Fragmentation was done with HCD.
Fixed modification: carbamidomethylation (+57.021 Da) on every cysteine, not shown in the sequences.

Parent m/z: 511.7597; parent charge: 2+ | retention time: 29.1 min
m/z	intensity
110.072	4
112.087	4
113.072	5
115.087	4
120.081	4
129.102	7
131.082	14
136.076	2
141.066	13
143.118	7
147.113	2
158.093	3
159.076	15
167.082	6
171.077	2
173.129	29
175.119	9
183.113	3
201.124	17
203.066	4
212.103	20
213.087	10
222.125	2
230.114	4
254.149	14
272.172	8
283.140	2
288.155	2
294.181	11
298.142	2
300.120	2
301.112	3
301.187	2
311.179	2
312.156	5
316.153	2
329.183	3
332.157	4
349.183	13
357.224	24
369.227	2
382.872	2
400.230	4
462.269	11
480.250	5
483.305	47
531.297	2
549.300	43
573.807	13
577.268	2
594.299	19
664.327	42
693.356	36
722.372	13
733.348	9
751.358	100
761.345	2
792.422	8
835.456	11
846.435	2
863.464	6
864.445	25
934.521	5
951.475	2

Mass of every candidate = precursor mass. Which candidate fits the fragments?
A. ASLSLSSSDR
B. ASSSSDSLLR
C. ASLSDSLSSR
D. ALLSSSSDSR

Final answer: C, ASLSDSLSSR. b and y ions matched: 6 for A, 4 for B, 9 for C and 2 for D.

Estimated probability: 99%
Peak labels: y7 at 751.358, y5 at 549.300, y6 at 664.327, SL-CO internal at 173.129, y8 at 864.445, SL internal at 201.124, b2 at 159.076, b3-H2O at 254.149, a2 at 131.082, y3 at 349.183, b2-H2O at 141.066, y4 at 462.269, y1 at 175.119, y7-H2O at 733.348, SD internal at 203.066, y3-NH3 at 332.157, immonium R-NH3 at 112.087, y1-NH3 at 158.093, SL-H2O internal at 183.113, SLS internal at 288.155, LSD internal at 316.153, LSD-H2O internal at 298.142, y9 at 951.475, y8-H2O at 846.435